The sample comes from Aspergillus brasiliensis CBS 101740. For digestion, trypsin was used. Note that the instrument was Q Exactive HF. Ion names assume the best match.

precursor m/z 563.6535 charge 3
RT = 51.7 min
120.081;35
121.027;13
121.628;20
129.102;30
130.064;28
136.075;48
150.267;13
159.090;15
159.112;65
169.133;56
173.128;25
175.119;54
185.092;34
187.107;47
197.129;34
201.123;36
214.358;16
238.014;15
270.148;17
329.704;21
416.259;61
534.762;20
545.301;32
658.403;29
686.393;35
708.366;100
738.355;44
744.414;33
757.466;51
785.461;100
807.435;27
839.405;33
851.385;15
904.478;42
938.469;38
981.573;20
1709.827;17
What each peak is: 136.075 [immonium Y], 175.119 [y1], 416.259 [y4], 545.301 [y5], 658.403 [a6], 686.393 [b6], 708.366 [y6], 757.466 [a7], 785.461 [b7], 807.435 [y7], 904.478 [y8], 981.573 [b9]
Match: LGYRPVVPVYEGLAR
Match probability: 0.99
PTMs: none; Formula: C79H125N21O20; Precursor mass error: -1.4 ppm; Matched intensity: 46%; Neutral mass: 1687.939 Da